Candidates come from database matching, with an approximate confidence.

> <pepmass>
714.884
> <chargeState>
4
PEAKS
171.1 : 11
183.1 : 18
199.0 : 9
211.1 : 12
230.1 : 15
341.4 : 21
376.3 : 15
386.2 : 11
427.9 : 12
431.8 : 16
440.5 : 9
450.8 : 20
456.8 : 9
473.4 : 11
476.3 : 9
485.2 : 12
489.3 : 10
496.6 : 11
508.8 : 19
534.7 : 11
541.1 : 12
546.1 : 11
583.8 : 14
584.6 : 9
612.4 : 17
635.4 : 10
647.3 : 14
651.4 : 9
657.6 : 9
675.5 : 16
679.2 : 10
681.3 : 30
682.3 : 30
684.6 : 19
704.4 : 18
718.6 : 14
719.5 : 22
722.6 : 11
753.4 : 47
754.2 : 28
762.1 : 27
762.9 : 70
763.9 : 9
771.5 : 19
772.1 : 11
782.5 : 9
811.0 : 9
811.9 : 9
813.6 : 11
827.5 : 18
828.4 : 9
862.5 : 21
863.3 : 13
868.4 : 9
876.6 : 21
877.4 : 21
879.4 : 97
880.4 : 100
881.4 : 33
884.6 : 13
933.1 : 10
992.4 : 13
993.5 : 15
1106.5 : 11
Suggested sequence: (+229.16)-VRAS(+79.97)LDSAGGSGSSPILLPTPVVGGPR
ID confidence: 70%
Other candidates: (+229.16)-VRASLDS(+79.97)AGGSGSSPILLPTPVVGGPR, 25%
Positional isomers that this scan does not fully resolve.
Protein match: Rhotekin (RTKN, Q9BST9); Organism: Homo sapiens
Peak identities for the leading candidate: 341.4 (y7++); 386.2 (y4); 440.5 (y9++); 476.3 (b6++); 485.2 (y5 or b2); 583.8 (b9++); 612.4 (b10++); 635.4 (b12-H3PO4++); 681.3 (y7); 684.6 (b12++); 722.6 (b14-H3PO4++); 782.5 (y8); 827.5 (b16-H3PO4++); 876.6 (b16++); 879.4 (y9); 933.1 (b17++); 992.4 (y10)

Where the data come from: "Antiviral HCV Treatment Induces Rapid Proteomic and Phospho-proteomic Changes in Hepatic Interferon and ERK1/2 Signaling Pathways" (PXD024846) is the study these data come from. Species: Homo sapiens. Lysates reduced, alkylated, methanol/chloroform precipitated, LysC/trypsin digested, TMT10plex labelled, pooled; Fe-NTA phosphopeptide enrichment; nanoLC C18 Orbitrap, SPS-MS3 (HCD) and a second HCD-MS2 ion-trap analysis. Recorded on Orbitrap Fusion. Fragment masses are of low resolution, good to about 0.5 m/z.